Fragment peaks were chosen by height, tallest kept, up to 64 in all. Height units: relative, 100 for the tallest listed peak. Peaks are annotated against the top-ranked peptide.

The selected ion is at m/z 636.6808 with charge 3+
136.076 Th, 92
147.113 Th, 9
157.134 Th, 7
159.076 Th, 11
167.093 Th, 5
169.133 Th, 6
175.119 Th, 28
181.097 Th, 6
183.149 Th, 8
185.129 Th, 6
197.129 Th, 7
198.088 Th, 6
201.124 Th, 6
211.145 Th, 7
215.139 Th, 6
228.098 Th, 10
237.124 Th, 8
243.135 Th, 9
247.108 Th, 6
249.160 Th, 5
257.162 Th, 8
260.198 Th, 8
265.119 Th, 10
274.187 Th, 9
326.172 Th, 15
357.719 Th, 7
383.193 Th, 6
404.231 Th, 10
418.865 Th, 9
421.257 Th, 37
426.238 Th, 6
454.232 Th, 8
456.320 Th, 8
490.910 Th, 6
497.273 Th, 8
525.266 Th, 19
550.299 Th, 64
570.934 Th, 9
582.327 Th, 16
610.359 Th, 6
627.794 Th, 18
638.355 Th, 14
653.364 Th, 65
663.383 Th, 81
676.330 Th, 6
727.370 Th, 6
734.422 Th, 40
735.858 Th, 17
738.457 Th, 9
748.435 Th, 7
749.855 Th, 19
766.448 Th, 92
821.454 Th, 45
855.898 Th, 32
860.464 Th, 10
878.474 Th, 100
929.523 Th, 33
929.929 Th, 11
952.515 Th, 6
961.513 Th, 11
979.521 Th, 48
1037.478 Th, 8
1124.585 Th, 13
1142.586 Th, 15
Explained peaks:
m/z 175.12: y1 +R
m/z 274.19: y2 +V
m/z 421.26: y3 +F
m/z 550.30: y4 +E
m/z 663.38: y5 +L
m/z 734.42: y6 +A
m/z 821.45: y7 +S
m/z 878.47: y8 +G
m/z 979.52: y9 +T
m/z 1142.59: y10 +Y
m/z 582.33: b6
m/z 653.36: b7 +A
m/z 766.45: b8 +L
m/z 257.16: y2-17
m/z 404.23: y3-17
m/z 860.46: y8-18
m/z 961.51: y9-18
m/z 1124.59: y10-18
m/z 748.44: b8-18
m/z 738.46: a8
m/z 157.13: int. AL-28
m/z 159.08: int. TG
m/z 183.15: int. PL-28
m/z 185.13: int. AL
m/z 211.15: int. PL
m/z 215.14: int. LE-28
m/z 237.12: int. YT-28
m/z 243.14: int. LE
m/z 247.11: int. YT-18
m/z 265.12: int. YT
m/z 326.17: int. PLD
m/z 383.19: int. PLDG
m/z 454.23: int. PLDGA
m/z 525.27: int. PLDGAA
m/z 136.08: imm. Y
Proposed peptide: KPLDGAALYTGSALEFVR
Confidence in the match: very strong, 99%
Modified residues: none | Monoisotopic mass: 1907.0153 Da | Error: +2.8 ppm | Cleavage: one end was not made by the enzyme | Order not fixed by the main ion series: K1-A6

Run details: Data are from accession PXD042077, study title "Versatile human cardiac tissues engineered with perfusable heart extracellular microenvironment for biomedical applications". Organism of origin: Sus scrofa domesticus. The sample: material: decellularized heart extracellular matrix hydrogel. Digested with trypsin. Spectra were recorded on Q Exactive HF using HCD fragmentation.